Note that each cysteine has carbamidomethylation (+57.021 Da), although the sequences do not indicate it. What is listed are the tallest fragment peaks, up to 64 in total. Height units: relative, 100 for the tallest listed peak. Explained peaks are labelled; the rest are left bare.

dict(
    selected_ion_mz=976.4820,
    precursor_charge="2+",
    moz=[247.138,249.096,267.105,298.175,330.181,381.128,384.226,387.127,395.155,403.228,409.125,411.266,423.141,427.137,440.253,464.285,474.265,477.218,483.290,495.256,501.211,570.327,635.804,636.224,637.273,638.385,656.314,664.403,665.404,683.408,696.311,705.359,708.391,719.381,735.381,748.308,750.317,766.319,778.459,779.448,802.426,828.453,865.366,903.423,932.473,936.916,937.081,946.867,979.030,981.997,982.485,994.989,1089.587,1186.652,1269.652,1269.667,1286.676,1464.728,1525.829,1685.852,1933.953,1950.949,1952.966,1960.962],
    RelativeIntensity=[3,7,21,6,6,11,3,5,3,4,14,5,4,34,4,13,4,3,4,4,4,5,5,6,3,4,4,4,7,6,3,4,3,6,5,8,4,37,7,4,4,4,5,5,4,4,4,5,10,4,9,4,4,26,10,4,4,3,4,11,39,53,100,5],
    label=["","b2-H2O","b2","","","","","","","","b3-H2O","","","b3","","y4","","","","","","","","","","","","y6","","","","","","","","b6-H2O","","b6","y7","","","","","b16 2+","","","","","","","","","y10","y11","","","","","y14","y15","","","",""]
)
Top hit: EHCPELPPVDNSIFVAK
Est. probability: 99%
Monoisotopic mass: 1950.9509 Da
Error: -0.8 ppm
Bonds covered: 8 of 16
Protein match: C4b-binding protein beta chain (C4BPB, P20851)
Location: 21-37
Neutral mass: 1950.949 Da
Cleavage: one end was not made by the enzyme
Residues whose order the peaks leave open: E1-H2, P4-L6, P8-D10, S12-I13, F14-A16

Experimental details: The sample derives from Homo sapiens. Tissue ground in liquid nitrogen, lysed in Triton X-100 buffer with protease inhibitors, acetone precipitated, trypsin digested, reduced and alkylated, desalted on Strata X SPE; Khib peptide enrichment for the modification analysis; timsTOF Pro LC-MS/MS. For digestion, trypsin was used. Tandem mass spectra were obtained on timsTOF Pro. Fragment peaks have been charge-reduced to 1+ wherever their charge could be determined.